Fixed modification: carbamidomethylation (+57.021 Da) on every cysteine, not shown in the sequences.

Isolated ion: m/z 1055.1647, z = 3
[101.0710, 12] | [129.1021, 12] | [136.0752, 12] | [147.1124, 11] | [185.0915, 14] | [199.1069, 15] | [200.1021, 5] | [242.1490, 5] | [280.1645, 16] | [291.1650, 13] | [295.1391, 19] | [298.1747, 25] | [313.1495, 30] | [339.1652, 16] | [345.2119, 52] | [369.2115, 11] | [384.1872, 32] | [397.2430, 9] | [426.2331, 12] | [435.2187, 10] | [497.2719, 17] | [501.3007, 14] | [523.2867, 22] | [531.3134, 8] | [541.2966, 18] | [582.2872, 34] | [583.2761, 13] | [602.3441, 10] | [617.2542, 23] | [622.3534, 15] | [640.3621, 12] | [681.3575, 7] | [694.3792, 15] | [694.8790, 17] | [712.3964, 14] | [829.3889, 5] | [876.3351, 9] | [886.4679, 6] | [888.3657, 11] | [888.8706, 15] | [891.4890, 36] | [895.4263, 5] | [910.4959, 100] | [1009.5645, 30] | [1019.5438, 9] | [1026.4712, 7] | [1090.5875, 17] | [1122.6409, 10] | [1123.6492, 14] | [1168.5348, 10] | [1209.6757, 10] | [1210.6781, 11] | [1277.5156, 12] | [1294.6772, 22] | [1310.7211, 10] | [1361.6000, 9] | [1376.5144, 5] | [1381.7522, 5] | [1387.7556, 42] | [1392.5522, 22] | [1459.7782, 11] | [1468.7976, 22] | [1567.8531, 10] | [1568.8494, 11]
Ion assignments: y1 +K 147.1124 | y4 +SNS 435.2187 | y5 +F 582.2872 | y6 +V 681.3575 | y8 +PL 891.4890 | y9 +Q 1019.5438 | y10 +A 1090.5875 | y11++ +L 602.3441 | y13 +PS 1387.7556 | y13++ 694.3792 | y17++ 886.4679 | b2 +TP 199.1069 | b8 876.3351 | b12 1277.5156 | b13 +D 1392.5522 | y1-H2O 129.1021 | internal PSL-H2O 280.1645 | internal PSL 298.1747 | internal APSL 369.2115 | internal PSLAQ 497.2719 | imm(Q) 101.0710 | y13++ M+1 694.8790
Proposed peptide: TPSTMENDSSNLDPSQ(deam)APSLAQPLVFSNSK
Estimated confidence: tentative, 45%
Other contenders: TPSTMENDSSNLDPSQAPSLAQPLVFSNSK as its M+1 isotope (tentative, 40%)
Neutral mass: 3162.472 Da

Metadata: Material from Homo sapiens was analysed. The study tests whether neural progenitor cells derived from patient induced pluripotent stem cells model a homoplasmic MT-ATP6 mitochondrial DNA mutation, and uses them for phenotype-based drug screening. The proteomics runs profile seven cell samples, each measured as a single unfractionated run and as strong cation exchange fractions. The sample: method: strong cation exchange fractionation; extract: strong cation exchange peptide fraction; fraction: SCX fraction 3. The protease here was trypsin. Fragmentation used: HCD.